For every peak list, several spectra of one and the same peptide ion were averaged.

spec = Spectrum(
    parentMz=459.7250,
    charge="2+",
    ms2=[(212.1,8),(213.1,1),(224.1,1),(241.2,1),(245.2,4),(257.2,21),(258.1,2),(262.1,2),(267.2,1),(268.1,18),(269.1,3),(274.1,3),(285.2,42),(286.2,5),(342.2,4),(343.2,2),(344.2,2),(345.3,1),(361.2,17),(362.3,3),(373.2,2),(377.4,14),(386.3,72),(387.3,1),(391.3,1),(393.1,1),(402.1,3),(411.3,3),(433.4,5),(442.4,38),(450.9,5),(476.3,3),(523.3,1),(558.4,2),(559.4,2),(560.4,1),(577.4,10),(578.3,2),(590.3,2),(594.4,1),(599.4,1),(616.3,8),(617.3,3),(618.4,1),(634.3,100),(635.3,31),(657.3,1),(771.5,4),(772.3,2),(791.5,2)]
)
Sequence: FHGTDVSR (very strong, 99%)
Modifications: none; Molecular formula: C39H59N13O13; Calculated monoisotopic mass: 917.4355 Da
Assigned peaks: 262.1 y2, 361.2 y3, 476.3 y4, 577.4 y5, 634.3 y6, 771.5 y7, 386.3 y7++, 285.2 b2, 342.2 b3, 245.2 y2-NH3, 616.3 y6-H2O, 377.4 y7-H2O++, 268.1 b2-NH3, 257.2 a2, 450.9 p-H2O++, 362.3 y3 isotope, 578.3 y5 isotope, 635.3 y6 isotope, 772.3 y7 isotope

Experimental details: The biological source of the sample is Escherichia coli. Fragmentation: HCD. The fragment scans are low resolution (about ±0.5 m/z).